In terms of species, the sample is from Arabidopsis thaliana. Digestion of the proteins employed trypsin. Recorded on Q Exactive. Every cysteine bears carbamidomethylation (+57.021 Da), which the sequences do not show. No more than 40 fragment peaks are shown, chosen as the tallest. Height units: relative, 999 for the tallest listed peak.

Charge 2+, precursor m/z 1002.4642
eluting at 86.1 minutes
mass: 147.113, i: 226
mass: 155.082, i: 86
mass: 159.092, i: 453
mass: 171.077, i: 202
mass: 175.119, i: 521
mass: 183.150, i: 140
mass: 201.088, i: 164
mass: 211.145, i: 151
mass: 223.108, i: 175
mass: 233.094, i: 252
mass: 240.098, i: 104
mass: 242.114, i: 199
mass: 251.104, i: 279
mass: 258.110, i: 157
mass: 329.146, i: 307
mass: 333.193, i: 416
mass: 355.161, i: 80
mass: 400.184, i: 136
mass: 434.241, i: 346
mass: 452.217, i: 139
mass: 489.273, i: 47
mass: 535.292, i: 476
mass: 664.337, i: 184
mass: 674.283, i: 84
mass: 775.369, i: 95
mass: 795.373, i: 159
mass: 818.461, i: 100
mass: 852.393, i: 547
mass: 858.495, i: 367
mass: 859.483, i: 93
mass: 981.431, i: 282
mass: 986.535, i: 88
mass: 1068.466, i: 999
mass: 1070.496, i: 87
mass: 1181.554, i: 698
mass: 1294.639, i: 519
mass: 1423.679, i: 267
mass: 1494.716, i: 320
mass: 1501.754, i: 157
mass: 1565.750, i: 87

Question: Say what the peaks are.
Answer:
ion	m/z
y1	147.11
y2	333.19
y3	434.24
y4	535.29
y5	664.34
y6	795.37
y7	852.39
y8	981.43
y9	1068.47
y10	1181.55
y11	1294.64
y12	1423.68
y13	1494.72
y14	1565.75
b2	251.10
b2-H2O	233.09
a2	223.11
internal-AE	201.09
imm. W	159.09

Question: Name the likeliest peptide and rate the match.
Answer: YSSTAAELLSEGMETTWK [99%]

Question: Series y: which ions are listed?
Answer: y1, y2, y3, y4, y5, y6, y7, y8, y9, y10, y11, y12, y13 and y14.

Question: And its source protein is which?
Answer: (thale cress) hypothetical protein (AT9943_LOCUS15273, A0A7G2EYQ5), residues 1107 to 1124 (shared; other genes: 4).

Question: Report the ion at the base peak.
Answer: It is y9 at m/z 1068.466: the last 9 residues (SEGMETTWK), charge 1+.

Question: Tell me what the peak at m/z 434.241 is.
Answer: The annotation at m/z 434.241 is y3, which stands for the last 3 residues (TWK), charge 1+.